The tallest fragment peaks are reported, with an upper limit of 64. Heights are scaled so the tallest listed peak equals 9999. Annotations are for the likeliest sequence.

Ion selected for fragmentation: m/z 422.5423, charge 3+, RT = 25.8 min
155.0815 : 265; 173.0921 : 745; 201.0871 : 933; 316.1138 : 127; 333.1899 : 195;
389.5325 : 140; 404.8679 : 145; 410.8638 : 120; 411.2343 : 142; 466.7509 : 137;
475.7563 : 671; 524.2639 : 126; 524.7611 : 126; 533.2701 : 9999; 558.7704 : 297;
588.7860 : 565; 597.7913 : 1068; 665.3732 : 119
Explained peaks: {"665.3732": "y5", "333.1899": "y5++", "411.2343": "y7++", "475.7563": "y8++", "533.2701": "y9++", "597.7913": "y10++", "201.0871": "b2", "316.1138": "b3", "466.7509": "y8-H2O++", "524.2639": "y9-H2O++", "524.7611": "y9-NH3++", "588.7860": "y10-H2O++", "173.0921": "a2"}
Sequence: AEDEGVSQRKF, probability 99%
Formula: C53H84N16O20; Calculated monoisotopic mass: 1264.6048 Da; Precursor error: +0.2 ppm; Matched intensity: 94%; Bonds covered: 5 of 10; Precursor neutral mass: 1264.605 Da

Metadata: Sample from Homo sapiens. The sample: material: brain tumor tissue; clinical group: medulloblastoma; extract: HLA class I immunoprecipitation (W6/32). Sample preparation did not include digestion with a protease. Acquisition details: instrument Orbitrap Fusion Lumos, fragmentation CID.